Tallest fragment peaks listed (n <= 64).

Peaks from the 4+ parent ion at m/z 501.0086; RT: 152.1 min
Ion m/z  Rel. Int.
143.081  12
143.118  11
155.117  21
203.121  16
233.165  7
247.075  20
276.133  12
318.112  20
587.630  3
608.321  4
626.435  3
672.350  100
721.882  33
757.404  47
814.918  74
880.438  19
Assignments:
| m/z | ion |
|---|---|
| 608.32 | y9^2+ |
| 672.35 | y11^2+ |
| 721.88 | y12^2+ |
| 757.40 | y13^2+ |
| 814.92 | y14^2+ |
| 880.44 | y15^2+ |
| 143.08 | b2 |
| 247.08 | internal MD |
| 318.11 | internal MDA |
Interpretation: AAVMDAVGAHFRPEFINR
Match confidence: highly likely
Cleavages seen: 7 of 17 | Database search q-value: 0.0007 | From protein: Chaperone protein ClpB (clpB, Q88Q71) | Location: 737-754 | Precursor neutral mass: 2000.005 Da

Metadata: Species of origin: Pseudomonas putida KT2440. enzyme=trypsin. Spectrometer: LTQ Orbitrap XL.